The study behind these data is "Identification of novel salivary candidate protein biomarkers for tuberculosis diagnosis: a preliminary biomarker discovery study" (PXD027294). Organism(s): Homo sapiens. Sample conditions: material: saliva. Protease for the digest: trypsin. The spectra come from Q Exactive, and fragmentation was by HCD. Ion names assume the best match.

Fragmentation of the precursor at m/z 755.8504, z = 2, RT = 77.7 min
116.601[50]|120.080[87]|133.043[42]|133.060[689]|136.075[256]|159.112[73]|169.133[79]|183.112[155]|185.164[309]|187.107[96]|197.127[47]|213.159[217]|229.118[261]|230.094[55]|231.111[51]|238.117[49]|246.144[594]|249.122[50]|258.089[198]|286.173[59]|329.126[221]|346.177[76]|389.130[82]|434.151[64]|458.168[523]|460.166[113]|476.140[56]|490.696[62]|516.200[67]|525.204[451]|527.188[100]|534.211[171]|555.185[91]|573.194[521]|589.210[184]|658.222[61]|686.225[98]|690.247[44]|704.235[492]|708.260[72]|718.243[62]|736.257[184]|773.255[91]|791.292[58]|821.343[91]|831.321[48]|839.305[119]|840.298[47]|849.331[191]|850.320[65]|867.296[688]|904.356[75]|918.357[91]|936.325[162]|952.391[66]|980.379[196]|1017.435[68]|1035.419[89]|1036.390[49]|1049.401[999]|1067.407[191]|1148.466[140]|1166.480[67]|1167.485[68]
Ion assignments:
* 133.043 = imm. C(cam)
* 133.060 = y1
* 136.075 = imm. Y
* 159.112 = SV-CO internal
* 185.164 = VL-CO internal
* 187.107 = SV internal
* 213.159 = VL internal
* 229.118 = y2-NH3
* 230.094 = PC(+57.02)-CO internal
* 246.144 = y2
* 258.089 = PC(+57.02) internal
* 286.173 = SVV internal
* 329.126 = PC(+57.02)A internal
* 389.130 = b3
* 458.168 = PC(+57.02)AE internal
* 460.166 = b4
* 476.140 = C(+57.02)AED internal
* 573.194 = PC(+57.02)AED internal
* 589.210 = b5
* 686.225 = b6-H2O
* 704.235 = b6
* 736.257 = PC(+57.02)AEDY internal
* 839.305 = a7
* 867.296 = b7
* 952.391 = a8
* 980.379 = b8
* 1049.401 = b9-H2O
* 1067.407 = b9
* 1148.466 = b10-H2O
* 1166.480 = b10
* 1167.485 = b10 M+1
Top candidate: MPC(+57.02)AEDYLSVVLN
Reliability: 0.98
Also possible: none found
Modified residues: carbamidomethylation on C3; Precursor error: +1.3 ppm; Matched intensity: 72%; Backbone bonds with an ion: 10 of 12; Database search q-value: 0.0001; Taxon: Homo sapiens; Neutral mass: 1509.686 Da; Specificity: one end was not made by the enzyme; Order not fixed by the main ion series: M1-C3